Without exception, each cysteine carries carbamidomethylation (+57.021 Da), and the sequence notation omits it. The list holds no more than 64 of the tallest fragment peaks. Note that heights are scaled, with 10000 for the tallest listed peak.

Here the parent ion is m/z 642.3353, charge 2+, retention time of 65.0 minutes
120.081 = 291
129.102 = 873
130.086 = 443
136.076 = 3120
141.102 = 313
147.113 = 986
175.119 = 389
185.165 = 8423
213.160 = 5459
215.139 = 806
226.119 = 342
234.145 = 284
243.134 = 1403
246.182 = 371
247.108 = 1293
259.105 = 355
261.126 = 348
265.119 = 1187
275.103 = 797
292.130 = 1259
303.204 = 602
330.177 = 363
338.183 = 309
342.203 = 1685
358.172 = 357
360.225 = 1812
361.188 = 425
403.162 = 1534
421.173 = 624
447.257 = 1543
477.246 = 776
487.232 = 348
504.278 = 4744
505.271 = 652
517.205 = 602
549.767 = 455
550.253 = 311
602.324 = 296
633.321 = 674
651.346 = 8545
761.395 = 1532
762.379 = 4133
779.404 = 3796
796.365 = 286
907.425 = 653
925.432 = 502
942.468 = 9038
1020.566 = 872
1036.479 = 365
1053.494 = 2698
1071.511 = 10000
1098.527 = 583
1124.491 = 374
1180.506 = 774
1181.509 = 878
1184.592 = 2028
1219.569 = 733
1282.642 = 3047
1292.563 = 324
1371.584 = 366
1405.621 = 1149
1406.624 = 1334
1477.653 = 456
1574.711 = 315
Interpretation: VLEYQFGSGGVK [0.99]
PTMs: none | Formula: C59H90N14O18 | Explained intensity: 79% | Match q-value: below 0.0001 | From protein: Mitochondrial inner membrane protein Mpv17 (g.20308, A0A1B6EVZ7) | Location: 74-85 | Order not fixed by the main ion series: none
Assignments: 120.081 is Imm-F; 129.102 is y1-H2O; 130.086 is y1-NH3; 136.076 is Imm-Y; 147.113 is y1; 185.165 is a2; 213.160 is b2; 215.139 is internal LE-CO; 243.134 is internal LE; 246.182 is y2; 259.105 is internal GSGG; 292.130 is internal YQ; 303.204 is y3; 342.203 is b3; 360.225 is y4; 403.162 is internal EYQ-H2O; 421.173 is internal EYQ; 447.257 is y5; 504.278 is y6; 505.271 is b4; 633.321 is b5; 651.346 is y7; 761.395 is y8-H2O; 762.379 is b6-H2O; 779.404 is y8; 907.425 is b8-NH3; 942.468 is y9; 1053.494 is y10-H2O; 1071.511 is y10; 1184.592 is y11

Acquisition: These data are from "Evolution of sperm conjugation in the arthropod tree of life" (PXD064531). The proteins were cleaved with trypsin. Instrument = Orbitrap Fusion Lumos.